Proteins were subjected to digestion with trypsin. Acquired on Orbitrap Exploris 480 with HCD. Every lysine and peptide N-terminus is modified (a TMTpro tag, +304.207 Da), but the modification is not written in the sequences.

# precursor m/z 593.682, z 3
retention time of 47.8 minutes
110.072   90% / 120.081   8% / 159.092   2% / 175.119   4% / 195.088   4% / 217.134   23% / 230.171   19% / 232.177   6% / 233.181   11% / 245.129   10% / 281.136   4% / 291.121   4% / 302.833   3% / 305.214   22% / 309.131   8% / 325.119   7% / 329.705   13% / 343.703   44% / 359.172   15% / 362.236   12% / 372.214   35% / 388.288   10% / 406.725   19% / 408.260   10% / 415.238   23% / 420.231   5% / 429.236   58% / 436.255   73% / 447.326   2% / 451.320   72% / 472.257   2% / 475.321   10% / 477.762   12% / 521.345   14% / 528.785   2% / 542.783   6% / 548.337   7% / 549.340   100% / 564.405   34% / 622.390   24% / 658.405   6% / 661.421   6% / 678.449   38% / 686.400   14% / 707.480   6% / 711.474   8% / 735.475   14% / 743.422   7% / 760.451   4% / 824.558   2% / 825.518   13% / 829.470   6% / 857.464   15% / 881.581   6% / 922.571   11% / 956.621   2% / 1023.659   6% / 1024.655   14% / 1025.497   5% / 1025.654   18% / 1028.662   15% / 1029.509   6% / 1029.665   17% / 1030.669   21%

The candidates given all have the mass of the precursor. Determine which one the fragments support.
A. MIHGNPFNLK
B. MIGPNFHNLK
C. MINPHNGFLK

Choice A (MIHGNPFNLK). A count of matched b and y ions gives 14 for A, 6 for B and 5 for C.

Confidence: high, 99%
Matched peaks: 110.072 imm(H); 120.081 imm(F); 195.088 internal-HG; 217.134 internal-PF-CO; 245.129 internal-PF; 305.214 intact tag; 309.131 internal-HGN; 343.703 b3++; 359.172 internal-NPF; 372.214 b4++; 408.260 a1; 420.231 b5-H2O++; 429.236 b5++; 436.255 b1; 451.320 y1; 472.257 internal-PFNL; 477.762 b6++; 521.345 a2; 542.783 b7-NH3++; 549.340 b2; 564.405 y2; 658.405 a3; 661.421 y3-NH3; 678.449 y3; 686.400 b3; 743.422 b4; 825.518 y4; 829.470 a5; 857.464 b5; 922.571 y5